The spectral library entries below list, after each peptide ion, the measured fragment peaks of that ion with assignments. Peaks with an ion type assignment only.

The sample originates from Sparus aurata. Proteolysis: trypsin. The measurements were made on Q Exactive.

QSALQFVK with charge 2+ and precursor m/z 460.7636
72.081  404 = imm. V
84.045  113 = imm. Q-NH3
84.081  140 = imm. K-NH3
86.097  1000 = imm. L/I
101.071  103 = a1
120.080  297 = imm. F
129.102  246 = y1-H2O
130.086  120 = y1-NH3
147.112  207 = y1
198.086  26 = b2-H2O
199.070  24 = b2-NH3
242.149  38 = internal LQ
246.180  62 = y2
313.185  24 = internal ALQ
383.190  20 = b4-NH3
393.248  57 = y3
451.756  102 = parent-H2O 2+
504.277  39 = y4-NH3
510.264  48 = b5-H2O
521.306  46 = y4
634.390  29 = y5
657.332  42 = b6-H2O
705.427  24 = y6
Estimated confidence: confident

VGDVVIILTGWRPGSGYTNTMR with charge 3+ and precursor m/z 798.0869
171.148  52 = internal VV-CO
175.118  116 = y1
185.164  56 = internal VI-CO
187.106  114 = internal DV-CO
199.143  94 = internal VV
199.179  48 = internal II-CO
213.158  71 = internal VI
215.101  43 = internal DV
227.174  57 = internal II
244.127  46 = a3
272.122  720 = b3
312.226  45 = internal VVI
314.169  41 = internal DVV
326.242  31 = internal VII
343.195  336 = a4
353.179  27 = b4-H2O
371.190  464 = b4
442.263  107 = a5
470.258  185 = b5
555.347  32 = a6
583.341  97 = b6
620.295  46 = y11 2+
696.426  40 = b7
713.334  70 = y12 2+
741.844  333 = y13 2+
783.859  26 = y14-NH3 2+
792.368  430 = y14 2+
840.401  33 = y15-NH3 2+
848.909  584 = y15 2+
896.945  32 = y16-NH3 2+
905.451  798 = y16 2+
952.988  35 = y17-H2O 2+
953.489  50 = y17-NH3 2+
961.993  1000 = y17 2+
1003.023  31 = y18-NH3 2+
1011.527  633 = y18 2+
1061.061  69 = y19 2+
1083.482  268 = y10
1118.577  59 = y20 2+
1147.085  116 = y21 2+
1465.654  27 = y13-NH3
Estimated confidence: confident

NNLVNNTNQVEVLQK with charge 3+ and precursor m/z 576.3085
129.102  410 = y1-H2O
130.086  222 = y1-NH3
147.112  350 = y1
185.164  120 = internal LV-CO
198.087  94 = internal NT-H2O
201.097  99 = a2
201.122  169 = internal VE-CO
212.065  384 = b2-NH3
213.159  85 = internal LV
214.118  81 = internal VN
216.097  136 = internal NT
229.092  1000 = b2
229.117  237 = internal VE
242.149  233 = internal LQ
243.108  150 = internal NQ
257.159  191 = y2-H2O
258.144  297 = y2-NH3
275.170  288 = y2
314.181  88 = a3
325.149  168 = b3-NH3
328.185  99 = internal VEV
342.176  767 = b3
388.253  382 = y3
413.245  95 = y7-H2O 2+
441.243  203 = b4
487.322  247 = y4
598.354  197 = y5-H2O
616.363  645 = y5
669.328  87 = b6
715.432  430 = y6
826.467  124 = y7-NH3
843.492  155 = y7
957.532  149 = y8
Estimated confidence: confident